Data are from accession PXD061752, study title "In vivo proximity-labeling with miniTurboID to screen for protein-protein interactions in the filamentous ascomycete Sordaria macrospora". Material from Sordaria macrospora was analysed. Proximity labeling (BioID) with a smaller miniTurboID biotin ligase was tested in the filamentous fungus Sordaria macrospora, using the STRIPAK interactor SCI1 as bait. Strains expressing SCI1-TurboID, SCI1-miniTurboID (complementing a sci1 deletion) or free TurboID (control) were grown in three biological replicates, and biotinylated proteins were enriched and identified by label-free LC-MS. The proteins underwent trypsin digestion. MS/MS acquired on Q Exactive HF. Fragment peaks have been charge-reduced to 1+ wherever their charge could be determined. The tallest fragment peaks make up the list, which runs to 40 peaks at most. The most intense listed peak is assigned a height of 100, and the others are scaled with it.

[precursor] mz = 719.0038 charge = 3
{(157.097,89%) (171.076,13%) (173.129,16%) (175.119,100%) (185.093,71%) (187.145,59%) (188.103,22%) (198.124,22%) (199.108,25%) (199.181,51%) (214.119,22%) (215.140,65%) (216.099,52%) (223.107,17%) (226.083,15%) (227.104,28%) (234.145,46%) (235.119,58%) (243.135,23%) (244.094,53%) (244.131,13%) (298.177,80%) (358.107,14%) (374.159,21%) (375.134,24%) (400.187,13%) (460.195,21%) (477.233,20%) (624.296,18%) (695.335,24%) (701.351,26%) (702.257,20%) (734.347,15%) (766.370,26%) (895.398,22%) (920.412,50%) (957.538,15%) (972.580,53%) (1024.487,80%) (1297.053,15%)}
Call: SPENAPHSPETLEAAFNESK
Match probability: 90%
Other contenders: nothing close
Modified residues: none
Calculated mass: 2153.9865 Da
Share of listed intensity explained: 24%
Cleavages seen: 7 of 19
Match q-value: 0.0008
Taxon: Sordaria macrospora
Ion assignments:
{(157.097,89%)(a2) (171.076,13%)(n/a) (173.129,16%)(n/a) (175.119,100%)(n/a) (185.093,71%)(b2) (187.145,59%)(n/a) (188.103,22%)(n/a) (198.124,22%)(n/a) (199.108,25%)(n/a) (199.181,51%)(n/a) (214.119,22%)(n/a) (215.140,65%)(n/a) (216.099,52%)(n/a) (223.107,17%)(n/a) (226.083,15%)(n/a) (227.104,28%)(n/a) (234.145,46%)(y2) (235.119,58%)(n/a) (243.135,23%)(n/a) (244.094,53%)(n/a) (244.131,13%)(n/a) (298.177,80%)(n/a) (358.107,14%)(n/a) (374.159,21%)(n/a) (375.134,24%)(n/a) (400.187,13%)(n/a) (460.195,21%)(y4-NH3) (477.233,20%)(y4) (624.296,18%)(y5) (695.335,24%)(y6) (701.351,26%)(n/a) (702.257,20%)(n/a) (734.347,15%)(n/a) (766.370,26%)(y7) (895.398,22%)(y8) (920.412,50%)(n/a) (957.538,15%)(n/a) (972.580,53%)(n/a) (1024.487,80%)(n/a) (1297.053,15%)(n/a)}